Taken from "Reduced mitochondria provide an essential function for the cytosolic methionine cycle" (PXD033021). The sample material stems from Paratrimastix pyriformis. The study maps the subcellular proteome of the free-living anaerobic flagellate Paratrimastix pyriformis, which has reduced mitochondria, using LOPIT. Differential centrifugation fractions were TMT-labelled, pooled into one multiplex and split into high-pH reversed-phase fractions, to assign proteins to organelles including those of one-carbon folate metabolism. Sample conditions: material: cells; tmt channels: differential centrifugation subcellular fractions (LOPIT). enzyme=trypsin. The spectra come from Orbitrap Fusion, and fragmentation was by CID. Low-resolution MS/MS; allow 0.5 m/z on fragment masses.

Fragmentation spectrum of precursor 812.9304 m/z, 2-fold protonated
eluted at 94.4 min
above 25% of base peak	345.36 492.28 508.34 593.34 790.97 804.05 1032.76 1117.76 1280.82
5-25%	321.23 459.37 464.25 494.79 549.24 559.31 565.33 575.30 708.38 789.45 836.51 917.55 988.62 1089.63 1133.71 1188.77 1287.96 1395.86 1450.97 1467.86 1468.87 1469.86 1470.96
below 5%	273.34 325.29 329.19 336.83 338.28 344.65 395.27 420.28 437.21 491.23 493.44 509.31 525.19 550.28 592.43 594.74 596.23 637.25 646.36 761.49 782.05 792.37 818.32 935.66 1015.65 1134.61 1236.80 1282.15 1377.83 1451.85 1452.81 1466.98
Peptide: [TMT6plex]-DFTPVQAEAVYR (firm, 99%)
Precursor error: +0.2 ppm; Matched intensity: 71%; Cleavages seen: 11 of 11; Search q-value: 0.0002; Source protein: Pyruvate:ferredoxin oxidoreductase (PAPYR_12211, A0ABQ8U3W5); Residues: 1082-1093; Measured neutral mass: 1623.846 Da; Order not fixed by the main ion series: none
Explained peaks:
m/z 321.23: y2-NH3
m/z 338.28: y2
m/z 345.36: b1
m/z 437.21: y3
m/z 464.25: a2
m/z 492.28: b2
m/z 493.44: b2 isotope
m/z 508.34: y4
m/z 509.31: y4 isotope
m/z 565.33: a3
m/z 575.30: b3-H2O
m/z 593.34: b3
m/z 637.25: y5
m/z 708.38: y6
m/z 761.49: a5
m/z 789.45: b5
m/z 804.05: p-H2O^2+
m/z 836.51: y7
m/z 917.55: b6
m/z 935.66: y8
m/z 988.62: b7
m/z 1015.65: y9-NH3
m/z 1032.76: y9
m/z 1089.63: a8
m/z 1117.76: b8
m/z 1133.71: y10
m/z 1134.61: y10 isotope
m/z 1188.77: b9
m/z 1280.82: y11
m/z 1287.96: b10
m/z 1450.97: b11
m/z 1451.85: b11 isotope